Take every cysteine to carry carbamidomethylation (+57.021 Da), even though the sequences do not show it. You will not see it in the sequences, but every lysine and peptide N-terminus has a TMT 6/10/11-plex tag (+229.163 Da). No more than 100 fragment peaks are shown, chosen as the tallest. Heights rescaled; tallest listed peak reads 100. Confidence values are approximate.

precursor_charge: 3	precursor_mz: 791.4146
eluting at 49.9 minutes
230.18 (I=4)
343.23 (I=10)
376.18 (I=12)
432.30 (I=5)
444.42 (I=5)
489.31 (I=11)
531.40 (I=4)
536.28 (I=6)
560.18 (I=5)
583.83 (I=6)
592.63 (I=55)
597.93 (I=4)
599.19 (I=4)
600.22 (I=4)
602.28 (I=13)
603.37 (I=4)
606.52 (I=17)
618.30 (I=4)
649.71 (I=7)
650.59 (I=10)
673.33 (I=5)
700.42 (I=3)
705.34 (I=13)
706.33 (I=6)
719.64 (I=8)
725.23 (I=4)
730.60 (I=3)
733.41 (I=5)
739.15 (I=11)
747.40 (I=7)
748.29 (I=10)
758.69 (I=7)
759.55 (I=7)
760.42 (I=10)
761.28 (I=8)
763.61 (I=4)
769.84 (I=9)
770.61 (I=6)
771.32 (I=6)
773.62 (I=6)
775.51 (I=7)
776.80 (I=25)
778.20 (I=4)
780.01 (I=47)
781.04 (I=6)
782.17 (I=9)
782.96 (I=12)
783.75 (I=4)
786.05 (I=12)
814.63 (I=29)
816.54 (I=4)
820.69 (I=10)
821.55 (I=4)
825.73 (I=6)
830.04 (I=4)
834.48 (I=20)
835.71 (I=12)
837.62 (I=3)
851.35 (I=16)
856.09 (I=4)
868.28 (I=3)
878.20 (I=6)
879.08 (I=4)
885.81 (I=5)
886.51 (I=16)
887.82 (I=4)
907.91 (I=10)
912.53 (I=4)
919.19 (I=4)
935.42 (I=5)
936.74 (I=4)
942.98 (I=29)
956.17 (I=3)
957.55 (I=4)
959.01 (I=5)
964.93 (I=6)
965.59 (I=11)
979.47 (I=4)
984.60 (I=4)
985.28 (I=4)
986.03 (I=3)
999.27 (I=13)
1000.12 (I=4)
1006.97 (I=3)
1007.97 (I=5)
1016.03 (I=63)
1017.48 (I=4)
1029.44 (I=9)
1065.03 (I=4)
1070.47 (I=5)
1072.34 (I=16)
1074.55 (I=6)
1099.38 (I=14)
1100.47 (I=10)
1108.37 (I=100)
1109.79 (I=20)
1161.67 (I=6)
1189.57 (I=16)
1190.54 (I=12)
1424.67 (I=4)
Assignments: none made
Sequence: unidentified

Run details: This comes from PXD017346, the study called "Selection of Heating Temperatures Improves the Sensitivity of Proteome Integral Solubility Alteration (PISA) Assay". Taxon: Homo sapiens. Lysates reduced (TCEP), alkylated (iodoacetamide), SP3 on-bead Lys-C/trypsin digestion, TMT labelling, pooling, high-pH reversed-phase fractionation into 24 fractions; LC-MS/MS with FAIMS on Orbitrap Fusion. Experimental condition: material: cell line lysate. Protease used: trypsin. Fragmentation: CID; instrument: Orbitrap Fusion. Fragments were measured at unit resolution, so match them within 0.5 m/z.